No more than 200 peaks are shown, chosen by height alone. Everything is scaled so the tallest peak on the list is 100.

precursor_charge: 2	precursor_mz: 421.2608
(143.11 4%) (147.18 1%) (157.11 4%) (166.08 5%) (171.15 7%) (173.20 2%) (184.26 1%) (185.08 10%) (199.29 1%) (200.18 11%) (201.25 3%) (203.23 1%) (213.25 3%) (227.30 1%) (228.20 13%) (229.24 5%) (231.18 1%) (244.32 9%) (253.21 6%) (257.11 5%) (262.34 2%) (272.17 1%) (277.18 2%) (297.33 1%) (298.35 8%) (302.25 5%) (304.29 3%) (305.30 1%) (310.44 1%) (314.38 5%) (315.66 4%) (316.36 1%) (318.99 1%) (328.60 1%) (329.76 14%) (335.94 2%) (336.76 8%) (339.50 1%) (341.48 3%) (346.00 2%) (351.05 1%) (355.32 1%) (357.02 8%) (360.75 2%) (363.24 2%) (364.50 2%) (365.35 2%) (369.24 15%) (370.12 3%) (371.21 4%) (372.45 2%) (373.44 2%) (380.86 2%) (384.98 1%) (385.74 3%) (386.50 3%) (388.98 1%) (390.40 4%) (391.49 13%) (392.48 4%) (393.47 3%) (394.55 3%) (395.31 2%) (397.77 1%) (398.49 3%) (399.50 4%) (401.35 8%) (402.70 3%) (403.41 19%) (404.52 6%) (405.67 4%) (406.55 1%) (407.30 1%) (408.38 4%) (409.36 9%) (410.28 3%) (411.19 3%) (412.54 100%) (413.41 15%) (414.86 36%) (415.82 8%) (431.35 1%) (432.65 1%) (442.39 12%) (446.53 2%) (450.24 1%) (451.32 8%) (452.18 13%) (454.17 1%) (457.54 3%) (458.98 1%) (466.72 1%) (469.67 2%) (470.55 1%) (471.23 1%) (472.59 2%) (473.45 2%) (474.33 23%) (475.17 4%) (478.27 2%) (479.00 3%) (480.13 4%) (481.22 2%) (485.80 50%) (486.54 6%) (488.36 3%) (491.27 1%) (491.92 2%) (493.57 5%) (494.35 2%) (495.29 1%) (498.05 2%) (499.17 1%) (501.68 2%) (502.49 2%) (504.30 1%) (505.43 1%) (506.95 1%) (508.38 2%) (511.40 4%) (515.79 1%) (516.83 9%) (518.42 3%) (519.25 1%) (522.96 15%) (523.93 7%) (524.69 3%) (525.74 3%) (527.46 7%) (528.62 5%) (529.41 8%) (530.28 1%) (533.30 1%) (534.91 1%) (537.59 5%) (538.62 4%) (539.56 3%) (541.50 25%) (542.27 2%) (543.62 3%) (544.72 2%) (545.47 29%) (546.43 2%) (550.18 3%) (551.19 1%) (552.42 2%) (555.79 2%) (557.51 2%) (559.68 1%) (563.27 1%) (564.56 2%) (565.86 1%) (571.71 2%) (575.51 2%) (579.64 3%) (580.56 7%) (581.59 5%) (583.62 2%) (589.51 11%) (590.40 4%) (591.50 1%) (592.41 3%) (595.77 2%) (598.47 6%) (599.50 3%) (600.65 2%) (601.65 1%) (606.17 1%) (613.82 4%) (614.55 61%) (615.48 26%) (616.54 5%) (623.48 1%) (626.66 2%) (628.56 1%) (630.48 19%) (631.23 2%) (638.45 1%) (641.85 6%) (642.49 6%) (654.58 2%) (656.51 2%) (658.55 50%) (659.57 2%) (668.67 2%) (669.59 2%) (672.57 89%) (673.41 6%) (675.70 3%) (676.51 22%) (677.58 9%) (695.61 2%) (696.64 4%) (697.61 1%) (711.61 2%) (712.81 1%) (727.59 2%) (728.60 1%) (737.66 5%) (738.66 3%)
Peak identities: 244.32: y2 +PK; 527.46: y5 +IGI; 614.55: y6 +S; 727.59: y7 +L; 228.20: b2 +NL; 598.47: b6; 298.35: b3-NH3; 200.18: a2; 412.54: p-H2O(2+); 599.50: b6 13C; 615.48: y6 13C; 728.60: y7 13C
Proposed sequence: NLSIGIPK, leaning, 80%

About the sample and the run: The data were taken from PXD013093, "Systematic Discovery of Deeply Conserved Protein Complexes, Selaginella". The sample under study is from Selaginella moellendorffii. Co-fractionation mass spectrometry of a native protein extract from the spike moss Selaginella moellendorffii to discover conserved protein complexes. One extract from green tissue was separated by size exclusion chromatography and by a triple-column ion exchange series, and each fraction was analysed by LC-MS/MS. Experimental condition: run type: fraction series; material: green tissue; extract: native protein extract, size exclusion chromatography; fraction: SEC fraction 20. Protease used: trypsin. Mass spectrometer used: Orbitrap Fusion Lumos. MS2 resolution: low (0.5 m/z tolerance).